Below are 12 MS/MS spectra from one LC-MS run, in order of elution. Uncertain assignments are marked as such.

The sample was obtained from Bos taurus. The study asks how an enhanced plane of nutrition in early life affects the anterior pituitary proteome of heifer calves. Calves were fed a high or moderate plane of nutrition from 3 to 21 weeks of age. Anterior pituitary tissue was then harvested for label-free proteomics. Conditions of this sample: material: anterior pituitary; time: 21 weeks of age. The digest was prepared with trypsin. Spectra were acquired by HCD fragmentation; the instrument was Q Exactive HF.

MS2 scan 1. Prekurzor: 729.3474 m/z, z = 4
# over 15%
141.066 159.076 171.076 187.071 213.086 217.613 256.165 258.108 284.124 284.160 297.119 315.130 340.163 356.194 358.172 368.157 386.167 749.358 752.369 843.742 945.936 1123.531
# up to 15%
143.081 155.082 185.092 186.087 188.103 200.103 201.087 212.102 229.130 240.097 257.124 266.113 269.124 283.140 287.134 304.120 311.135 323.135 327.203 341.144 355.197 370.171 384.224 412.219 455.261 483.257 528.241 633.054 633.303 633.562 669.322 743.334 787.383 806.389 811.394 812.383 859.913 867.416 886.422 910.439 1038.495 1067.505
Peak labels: nothing assigned
Candidate: no peptide assigned
Observed mass: 2913.360 Da

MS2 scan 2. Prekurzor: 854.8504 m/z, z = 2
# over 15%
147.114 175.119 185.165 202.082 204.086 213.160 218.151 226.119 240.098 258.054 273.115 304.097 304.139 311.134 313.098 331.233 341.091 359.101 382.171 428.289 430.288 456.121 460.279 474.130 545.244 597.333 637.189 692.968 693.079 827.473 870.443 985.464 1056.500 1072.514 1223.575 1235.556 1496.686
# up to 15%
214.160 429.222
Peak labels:
m/z 147.114: y1
m/z 331.233: y3
m/z 460.279: y4
m/z 597.333: y5
m/z 870.443: y7
m/z 985.464: y8
m/z 1072.514: y9
m/z 1235.556: y10
m/z 258.054: b2
m/z 359.101: b3
m/z 474.130: b4
m/z 637.189: b5
m/z 341.091: b3-H2O
m/z 456.121: b4-H2O
Candidate: C(cam)N(-nh3)TDYSDC(cam)IHEAIK 75%; or another sequence or form 25%
Observed mass: 1707.686 Da

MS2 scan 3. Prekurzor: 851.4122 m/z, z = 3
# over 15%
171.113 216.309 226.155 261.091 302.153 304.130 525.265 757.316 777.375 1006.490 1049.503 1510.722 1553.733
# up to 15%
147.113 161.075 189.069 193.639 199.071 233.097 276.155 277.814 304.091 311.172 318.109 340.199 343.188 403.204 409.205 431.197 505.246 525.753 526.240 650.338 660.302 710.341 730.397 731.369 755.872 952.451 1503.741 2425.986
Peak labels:
m/z 147.113: y1
m/z 1006.490: y17++
m/z 952.451: b8
m/z 1049.503: b9
m/z 525.265: b9++
Candidate: SC(cam)KYSPKTPPQWAEDQNC(cam)LLK as its M+2 isotope 55%; or another sequence or form 45%
Observed mass: 2551.215 Da (M+2 peak)

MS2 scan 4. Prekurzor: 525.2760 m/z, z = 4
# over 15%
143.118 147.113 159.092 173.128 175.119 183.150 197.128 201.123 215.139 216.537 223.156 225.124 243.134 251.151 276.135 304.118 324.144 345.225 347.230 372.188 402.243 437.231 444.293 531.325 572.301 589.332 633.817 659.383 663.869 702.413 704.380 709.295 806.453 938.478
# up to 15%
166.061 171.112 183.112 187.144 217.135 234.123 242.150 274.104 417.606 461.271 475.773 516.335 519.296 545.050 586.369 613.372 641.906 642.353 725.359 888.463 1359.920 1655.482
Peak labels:
m/z 147.113: y1
m/z 347.230: y3
m/z 461.271: y4
m/z 589.332: y5
m/z 702.413: y6
m/z 888.463: y8
m/z 725.359: b5
m/z 633.817: b11++
m/z 572.301: y5-NH3
m/z 642.353: y12-H2O++
m/z 159.092: imm. W
Candidate: FRHFHALGGWGELQNSIK as its M+1 isotope 90%
Observed mass: 2097.075 Da (M+1 peak)

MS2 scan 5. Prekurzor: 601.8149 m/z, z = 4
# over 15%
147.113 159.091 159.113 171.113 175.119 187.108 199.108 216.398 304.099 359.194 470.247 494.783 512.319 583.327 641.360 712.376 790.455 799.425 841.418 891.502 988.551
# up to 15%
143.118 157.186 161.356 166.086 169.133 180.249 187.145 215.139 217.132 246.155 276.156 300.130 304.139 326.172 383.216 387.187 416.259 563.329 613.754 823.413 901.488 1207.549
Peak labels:
m/z 175.119: y1
m/z 246.155: y2
m/z 383.216: y3
m/z 470.247: y4
m/z 583.327: y5
m/z 712.376: y6
m/z 841.418: y7
m/z 512.319: b4
m/z 641.360: b5
m/z 799.425: b7
m/z 823.413: y7-H2O
Candidate: RLLEEASKYEQTIEELSHAR as its M+2 isotope 99%
Observed mass: 2403.230 Da (M+2 peak)

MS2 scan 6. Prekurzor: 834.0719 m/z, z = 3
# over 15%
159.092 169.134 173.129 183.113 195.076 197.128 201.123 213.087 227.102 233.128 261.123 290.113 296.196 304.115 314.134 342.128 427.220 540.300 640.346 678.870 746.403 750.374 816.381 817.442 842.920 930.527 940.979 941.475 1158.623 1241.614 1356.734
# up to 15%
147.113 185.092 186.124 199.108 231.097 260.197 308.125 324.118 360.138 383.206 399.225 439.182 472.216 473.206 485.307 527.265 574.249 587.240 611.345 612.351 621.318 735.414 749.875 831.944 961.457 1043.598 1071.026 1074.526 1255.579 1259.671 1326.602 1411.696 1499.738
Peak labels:
m/z 472.216: y4
m/z 587.240: y5
m/z 1241.614: y11
m/z 621.318: y11++
m/z 1411.696: y13
m/z 749.875: y14++
m/z 842.920: y15++
m/z 940.979: y17++
m/z 1071.026: y19++
m/z 231.097: b2
m/z 360.138: b3
m/z 816.381: b7
m/z 213.087: b2-H2O
m/z 342.128: b3-H2O
m/z 439.182: b4-H2O
m/z 383.206: internal PVW
m/z 640.346: internal PVWSGL
m/z 159.092: imm. W
m/z 941.475: y17++ iso1
Candidate: ETEPYPVWSGLPSLQTKDED(-h2o)AR 25%; or ETEPYPVWSGLPSLQTKDE(-h2o)DAR 10%; or another sequence or form 65%
The fragments leave the site open.
Observed mass: 2499.194 Da

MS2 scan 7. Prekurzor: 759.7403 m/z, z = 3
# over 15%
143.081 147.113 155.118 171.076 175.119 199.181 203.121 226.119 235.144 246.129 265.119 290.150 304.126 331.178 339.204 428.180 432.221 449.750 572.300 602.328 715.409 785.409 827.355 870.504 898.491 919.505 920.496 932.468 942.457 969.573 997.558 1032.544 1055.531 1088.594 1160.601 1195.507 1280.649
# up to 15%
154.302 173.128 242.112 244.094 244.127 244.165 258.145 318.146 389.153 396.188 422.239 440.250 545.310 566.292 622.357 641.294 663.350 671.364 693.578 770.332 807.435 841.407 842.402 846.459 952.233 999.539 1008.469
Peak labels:
m/z 147.113: y1
m/z 641.294: y4
m/z 841.407: y6
m/z 942.457: y7
m/z 1055.531: y8
m/z 1280.649: y10
m/z 572.300: b5
m/z 671.364: b6
m/z 785.409: b7
m/z 898.491: b8
m/z 449.750: b8++
m/z 997.558: b9
m/z 331.178: y2-H2O
m/z 339.204: internal PQI
m/z 440.250: internal PQIT
Candidate: RLAAC(cam)VNLVPQITSIYEW(ox)K 70%; or another sequence or form 30%
Observed mass: 2276.199 Da

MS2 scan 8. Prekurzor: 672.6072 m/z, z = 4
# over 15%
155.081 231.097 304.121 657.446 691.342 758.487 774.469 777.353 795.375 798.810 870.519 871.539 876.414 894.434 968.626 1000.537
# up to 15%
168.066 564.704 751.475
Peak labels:
m/z 657.446: y6
m/z 758.487: y7
m/z 968.626: y9
m/z 795.375: b8
m/z 894.434: b9
m/z 777.353: b8-H2O
m/z 876.414: b9-H2O
m/z 231.097: a2
Candidate: EEGSAHLAVPGVYFTC(cam)PLTGAILRK as its M+1 isotope 60%; or another sequence or form 40%
Observed mass: 2686.400 Da (M+1 peak)

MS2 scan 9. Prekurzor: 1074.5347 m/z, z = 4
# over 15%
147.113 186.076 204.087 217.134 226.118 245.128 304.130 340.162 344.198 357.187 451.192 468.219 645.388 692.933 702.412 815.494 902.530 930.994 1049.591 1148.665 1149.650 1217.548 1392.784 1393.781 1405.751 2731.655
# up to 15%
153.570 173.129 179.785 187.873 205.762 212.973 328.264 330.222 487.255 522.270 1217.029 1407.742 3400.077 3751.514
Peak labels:
m/z 147.113: y1
m/z 645.388: y6
m/z 702.412: y7
m/z 815.494: y8
m/z 902.530: y9
m/z 1049.591: y10
m/z 1148.665: y11
m/z 1392.784: y13
m/z 522.270: b5
m/z 468.219: b8-H2O++
m/z 340.162: internal PQN
m/z 344.198: internal PFV
m/z 1393.781: y13 iso1
Candidate: GDVLHMHYTGKLEDGTEFDSSLPQNQPFVFSLGTGQVIK as its M+3 isotope 45%; or GDVLHMHYTGKLEDGTEFDSSLPQN(deam)QPFVFSLGTGQVIK as its M+2 isotope 10%; or another sequence or form 45%
Either deamidation, or the instrument picked a heavier isotope.
Observed mass: 4294.110 Da (M+3 peak)

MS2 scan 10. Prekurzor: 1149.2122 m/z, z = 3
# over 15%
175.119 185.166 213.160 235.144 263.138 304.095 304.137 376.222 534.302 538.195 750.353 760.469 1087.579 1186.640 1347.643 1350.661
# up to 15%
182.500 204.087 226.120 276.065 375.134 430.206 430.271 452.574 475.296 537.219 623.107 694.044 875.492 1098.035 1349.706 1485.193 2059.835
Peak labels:
m/z 175.119: y1
m/z 534.302: y4
m/z 760.469: y6
m/z 875.492: y7
m/z 1087.579: y9
m/z 1186.640: y10
m/z 1349.706: y11
m/z 213.160: b2
m/z 376.222: b3
m/z 475.296: b4
m/z 750.353: b6
m/z 185.166: a2
m/z 235.144: internal VY-CO
m/z 263.138: internal VY
m/z 276.065: internal C(cam)D
m/z 304.095: internal MGD
m/z 375.134: internal VC(cam)D
m/z 538.195: internal YVC(cam)D
Candidate: LVYVC(cam)DPVMGDQRDGEGAMYVPDDLLPVYR as its M+3 isotope 85%; or LVYVC(cam)DPVMGDQ(deam)RDGEGAMYVPDDLLPVYR as its M+2 isotope 5%
Either deamidation, or the instrument picked a heavier isotope.
Observed mass: 3444.615 Da (M+3 peak)

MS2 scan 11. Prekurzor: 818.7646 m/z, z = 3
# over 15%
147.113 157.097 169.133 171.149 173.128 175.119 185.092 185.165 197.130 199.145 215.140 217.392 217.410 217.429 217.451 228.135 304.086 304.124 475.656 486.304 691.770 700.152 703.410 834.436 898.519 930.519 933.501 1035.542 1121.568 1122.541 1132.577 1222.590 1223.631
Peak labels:
m/z 147.113: y1
m/z 703.410: y6
m/z 834.436: y7
m/z 933.501: y8
m/z 1121.568: y10
m/z 199.145: b2
m/z 1035.542: b10
m/z 171.149: a2
Candidate: VVVTVHGEVDPVTGMVMNLTDLK as its M+1 isotope 90%
Observed mass: 2453.272 Da (M+1 peak)

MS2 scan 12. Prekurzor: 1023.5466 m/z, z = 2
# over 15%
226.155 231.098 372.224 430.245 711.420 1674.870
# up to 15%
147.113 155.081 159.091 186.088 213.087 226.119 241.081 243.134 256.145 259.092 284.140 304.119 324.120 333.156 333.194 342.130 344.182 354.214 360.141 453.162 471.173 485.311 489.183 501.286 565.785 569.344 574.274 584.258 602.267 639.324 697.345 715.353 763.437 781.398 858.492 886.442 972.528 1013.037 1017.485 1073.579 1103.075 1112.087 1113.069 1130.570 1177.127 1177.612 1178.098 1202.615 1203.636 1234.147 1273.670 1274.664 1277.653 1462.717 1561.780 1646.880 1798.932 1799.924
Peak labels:
m/z 147.113: y1
m/z 372.224: y4
m/z 485.311: y5
m/z 569.344: b4
m/z 886.442: b7
m/z 1017.485: b8
m/z 1130.570: b9
m/z 565.785: b9++
m/z 639.324: b10++
m/z 1462.717: b12
m/z 1561.780: b13
m/z 781.398: b13++
m/z 1674.870: b14
m/z 354.214: y4-H2O
m/z 1646.880: a14
m/z 226.119: internal PGA
m/z 333.156: internal FGQ
Candidate: (cam)-RLLEGMEMIFGQVIPGAK 25%; or RLLE(cam)GMEMIFGQVIPGAK 20%; or RLLEGM(cam)EMIFGQVIPGAK 15%; or RLLEGME(cam)MIFGQVIPGAK 15%; or another sequence or form 25%
The fragments leave the site open.
Observed mass: 2045.079 Da